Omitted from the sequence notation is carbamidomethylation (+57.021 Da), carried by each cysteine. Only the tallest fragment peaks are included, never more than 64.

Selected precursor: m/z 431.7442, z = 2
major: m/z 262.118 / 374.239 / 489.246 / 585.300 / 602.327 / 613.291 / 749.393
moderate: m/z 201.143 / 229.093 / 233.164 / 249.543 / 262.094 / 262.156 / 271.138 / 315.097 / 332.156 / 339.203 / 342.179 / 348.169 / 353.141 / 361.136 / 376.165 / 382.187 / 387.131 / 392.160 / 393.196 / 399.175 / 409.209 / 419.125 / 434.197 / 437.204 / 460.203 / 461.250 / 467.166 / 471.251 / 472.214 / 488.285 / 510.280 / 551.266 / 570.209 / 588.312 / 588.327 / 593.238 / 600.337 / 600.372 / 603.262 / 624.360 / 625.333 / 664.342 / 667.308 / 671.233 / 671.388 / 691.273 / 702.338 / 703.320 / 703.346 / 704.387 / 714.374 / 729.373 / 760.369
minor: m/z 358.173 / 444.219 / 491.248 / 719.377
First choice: IFNNINK, probability 45%; alternatively LFNNLNK, probability 45%
The sequence fits with Ile and with Leu.
Precursor neutral mass: 861.474 Da
Peak labels for the first candidate: y3+ at 374.239; y4+ at 488.285; y6+ at 749.393; b4+ at 489.246; b5+ at 602.327; y4-NH3+ at 471.251; b3-NH3+ at 358.173; b4-NH3+ at 472.214; b5-NH3+ at 585.300; a2+ at 233.164; a4+ at 461.250; int(NNI) at 342.179

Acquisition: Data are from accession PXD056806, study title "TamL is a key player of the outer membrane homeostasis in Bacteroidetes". The sample was prepared from Flavobacterium johnsoniae. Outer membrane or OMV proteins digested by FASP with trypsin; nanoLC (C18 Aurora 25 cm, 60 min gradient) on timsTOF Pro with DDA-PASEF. Sample details: medium: CYE medium. The digesting enzyme was trypsin. Acquisition was done on timsTOF Pro.